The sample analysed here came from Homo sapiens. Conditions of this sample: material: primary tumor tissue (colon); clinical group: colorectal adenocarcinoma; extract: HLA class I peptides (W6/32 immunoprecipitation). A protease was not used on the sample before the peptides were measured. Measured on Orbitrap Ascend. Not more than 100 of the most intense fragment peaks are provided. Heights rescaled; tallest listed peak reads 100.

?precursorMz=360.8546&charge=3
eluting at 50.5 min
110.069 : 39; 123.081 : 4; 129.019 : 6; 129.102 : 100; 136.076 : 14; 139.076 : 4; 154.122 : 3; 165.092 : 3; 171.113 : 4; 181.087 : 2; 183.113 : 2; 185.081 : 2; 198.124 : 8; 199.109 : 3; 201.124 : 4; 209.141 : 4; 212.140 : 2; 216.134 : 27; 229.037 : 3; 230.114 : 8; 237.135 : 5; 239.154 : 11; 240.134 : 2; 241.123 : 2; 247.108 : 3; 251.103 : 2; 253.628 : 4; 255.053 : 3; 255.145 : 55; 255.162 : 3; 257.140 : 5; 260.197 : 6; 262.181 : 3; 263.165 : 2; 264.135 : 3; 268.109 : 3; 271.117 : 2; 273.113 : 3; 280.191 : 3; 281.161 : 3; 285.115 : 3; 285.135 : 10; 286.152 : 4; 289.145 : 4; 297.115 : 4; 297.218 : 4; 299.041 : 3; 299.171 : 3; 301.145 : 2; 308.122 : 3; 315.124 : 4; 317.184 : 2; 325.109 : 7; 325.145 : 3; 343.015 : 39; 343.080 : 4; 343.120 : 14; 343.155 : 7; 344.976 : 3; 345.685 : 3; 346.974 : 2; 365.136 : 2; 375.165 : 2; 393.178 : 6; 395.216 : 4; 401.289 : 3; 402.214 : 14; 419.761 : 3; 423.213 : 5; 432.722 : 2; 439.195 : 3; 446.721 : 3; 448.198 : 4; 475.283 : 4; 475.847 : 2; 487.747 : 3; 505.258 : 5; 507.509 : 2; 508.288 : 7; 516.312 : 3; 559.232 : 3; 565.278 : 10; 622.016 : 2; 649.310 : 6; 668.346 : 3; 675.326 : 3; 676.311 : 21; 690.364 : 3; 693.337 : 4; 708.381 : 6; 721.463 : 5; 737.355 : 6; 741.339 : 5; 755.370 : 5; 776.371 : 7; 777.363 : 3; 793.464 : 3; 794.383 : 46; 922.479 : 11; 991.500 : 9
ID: ASKTQYFHV, 99%
Elemental formula: C50H73N13O14
Error: +1.8 ppm
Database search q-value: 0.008
Protein: Myeloid cell nuclear differentiation antigen (MNDA, P41218)
Species: Homo sapiens
Stretches of unproven order: H8-V9
Explained peaks: {"255.145": "y2", "794.383": "y6", "110.069": "H immonium", "676.311": "y5-NH3", "136.076": "Y immonium", "402.214": "y3", "922.479": "y7", "565.278": "y4", "991.500": "y8-H2O", "776.371": "y6-H2O", "393.178": "internal TQY", "505.258": "y8^2", "237.135": "y2-H2O", "448.198": "internal YFH", "693.337": "y5", "299.171": "internal SKT-H2O", "439.195": "internal QYF", "777.363": "y6-NH3", "317.184": "internal SKT", "375.165": "internal TQY-H2O"}